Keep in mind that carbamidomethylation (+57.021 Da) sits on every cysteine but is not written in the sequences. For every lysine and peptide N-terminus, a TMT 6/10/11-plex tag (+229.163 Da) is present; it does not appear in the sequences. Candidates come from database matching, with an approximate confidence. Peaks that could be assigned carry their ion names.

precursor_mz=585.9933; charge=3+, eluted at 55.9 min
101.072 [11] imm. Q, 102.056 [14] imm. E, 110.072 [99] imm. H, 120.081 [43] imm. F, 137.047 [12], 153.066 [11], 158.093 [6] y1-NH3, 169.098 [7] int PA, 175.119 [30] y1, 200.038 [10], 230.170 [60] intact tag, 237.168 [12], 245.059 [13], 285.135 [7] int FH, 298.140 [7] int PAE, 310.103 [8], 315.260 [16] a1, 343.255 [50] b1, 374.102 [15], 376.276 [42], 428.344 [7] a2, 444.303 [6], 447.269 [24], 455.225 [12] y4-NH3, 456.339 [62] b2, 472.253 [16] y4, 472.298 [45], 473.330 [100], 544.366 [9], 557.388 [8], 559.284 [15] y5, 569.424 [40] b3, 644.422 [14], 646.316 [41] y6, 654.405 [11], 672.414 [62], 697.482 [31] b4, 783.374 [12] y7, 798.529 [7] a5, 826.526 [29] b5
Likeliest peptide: LLIQEFHSSPAER, high
PTMs: only the fixed ones; Theoretical neutral mass: 1754.9518 Da; Intensity explained: 61%; Backbone bonds with an ion: 10 of 12; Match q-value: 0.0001; From protein: Transmembrane protein 143 (Tmem143, Q8VD26); Residues: 82-94; Measured neutral mass: 1754.958 Da; Order taken from the database: P10-E12

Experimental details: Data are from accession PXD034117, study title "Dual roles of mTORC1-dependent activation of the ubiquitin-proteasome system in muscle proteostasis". Sample source (organism): Mus musculus. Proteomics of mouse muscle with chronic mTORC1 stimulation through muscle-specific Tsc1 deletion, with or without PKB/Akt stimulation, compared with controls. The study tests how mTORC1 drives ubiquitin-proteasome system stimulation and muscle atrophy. Sample conditions: material: skeletal muscle. Enzyme used for proteolysis: trypsin. Which instrument? Q Exactive HF.